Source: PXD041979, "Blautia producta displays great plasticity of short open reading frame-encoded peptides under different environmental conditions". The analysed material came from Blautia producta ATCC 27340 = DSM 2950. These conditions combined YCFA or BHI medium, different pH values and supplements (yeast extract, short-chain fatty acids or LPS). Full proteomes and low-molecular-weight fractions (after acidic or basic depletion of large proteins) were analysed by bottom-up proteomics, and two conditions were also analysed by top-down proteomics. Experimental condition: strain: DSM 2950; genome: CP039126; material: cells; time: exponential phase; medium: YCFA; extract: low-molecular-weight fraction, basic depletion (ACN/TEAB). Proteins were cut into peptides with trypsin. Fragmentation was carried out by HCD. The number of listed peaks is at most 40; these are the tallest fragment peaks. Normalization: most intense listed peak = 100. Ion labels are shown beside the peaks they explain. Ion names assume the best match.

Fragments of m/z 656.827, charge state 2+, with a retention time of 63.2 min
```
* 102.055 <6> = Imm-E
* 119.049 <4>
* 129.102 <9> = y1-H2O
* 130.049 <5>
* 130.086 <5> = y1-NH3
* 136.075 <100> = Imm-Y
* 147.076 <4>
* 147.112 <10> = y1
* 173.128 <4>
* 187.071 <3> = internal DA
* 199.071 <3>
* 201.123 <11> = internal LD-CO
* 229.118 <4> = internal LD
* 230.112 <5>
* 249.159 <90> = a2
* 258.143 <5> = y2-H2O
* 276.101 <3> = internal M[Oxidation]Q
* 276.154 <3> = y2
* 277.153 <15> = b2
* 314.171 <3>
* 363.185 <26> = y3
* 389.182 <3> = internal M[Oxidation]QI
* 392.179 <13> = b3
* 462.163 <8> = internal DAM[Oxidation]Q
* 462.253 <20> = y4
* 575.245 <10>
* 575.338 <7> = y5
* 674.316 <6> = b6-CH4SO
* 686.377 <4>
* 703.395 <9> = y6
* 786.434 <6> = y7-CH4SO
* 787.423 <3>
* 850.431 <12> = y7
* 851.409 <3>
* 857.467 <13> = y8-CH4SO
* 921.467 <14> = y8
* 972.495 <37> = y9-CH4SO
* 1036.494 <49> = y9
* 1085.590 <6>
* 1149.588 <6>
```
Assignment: YLDAM[Oxidation]QIVSEK
Confidence: secure, 99%
Molecular formula: C57H93N13O20S | Matched intensity: 89% | Bonds covered: 9 of 10 | Source protein: DUF6673 domain-containing protein (GXM18_27475, A0ABX6JF96) | Organism: Blautia producta | Measured neutral mass: 1311.639 Da | Order taken from the database: Y1-L2